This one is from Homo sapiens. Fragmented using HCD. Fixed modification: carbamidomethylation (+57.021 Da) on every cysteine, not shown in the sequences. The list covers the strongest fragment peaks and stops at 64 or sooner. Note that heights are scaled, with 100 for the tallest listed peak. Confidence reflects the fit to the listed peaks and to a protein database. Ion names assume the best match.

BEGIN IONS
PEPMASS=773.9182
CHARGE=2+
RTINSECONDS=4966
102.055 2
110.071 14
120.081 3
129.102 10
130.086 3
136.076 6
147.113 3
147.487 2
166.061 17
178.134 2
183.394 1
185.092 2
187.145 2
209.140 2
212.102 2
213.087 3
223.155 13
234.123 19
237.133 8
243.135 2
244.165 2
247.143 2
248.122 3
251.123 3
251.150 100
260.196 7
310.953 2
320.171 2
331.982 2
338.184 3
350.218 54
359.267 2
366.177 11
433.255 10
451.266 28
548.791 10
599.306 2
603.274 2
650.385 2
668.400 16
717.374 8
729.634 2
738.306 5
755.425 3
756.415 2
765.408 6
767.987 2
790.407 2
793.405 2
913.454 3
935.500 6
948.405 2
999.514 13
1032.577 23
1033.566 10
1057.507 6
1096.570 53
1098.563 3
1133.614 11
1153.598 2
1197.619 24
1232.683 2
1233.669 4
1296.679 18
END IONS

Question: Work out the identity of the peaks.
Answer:
147.11 → y1
260.20 → y2
359.27 → y3
668.40 → y6
755.43 → y7
999.51 → y9
1096.57 → y10
548.79 → y10^2
1197.62 → y11
599.31 → y11^2
1296.68 → y12
717.37 → y13^2
251.15 → b2
350.22 → b3
451.27 → b4
129.10 → y1-H2O
130.09 → y1-NH3
650.39 → y6-H2O
1032.58 → y10-CH4SO
1133.61 → y11-CH4SO
1232.68 → y12-CH4SO
433.26 → b4-H2O
223.16 → a2
765.41 → precursor-NH3^2
185.09 → internal SP
209.14 → internal HV-CO
213.09 → internal PD
237.13 → internal HV
320.17 → internal HVT-H2O
338.18 → internal HVT
110.07 → immonium H

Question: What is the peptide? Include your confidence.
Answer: LHVTPPM[Oxidation]SPPDVLK (0.99)

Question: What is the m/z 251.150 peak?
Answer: Peak m/z 251.150 -> b2: the first 2 residues (LH), charge 1+.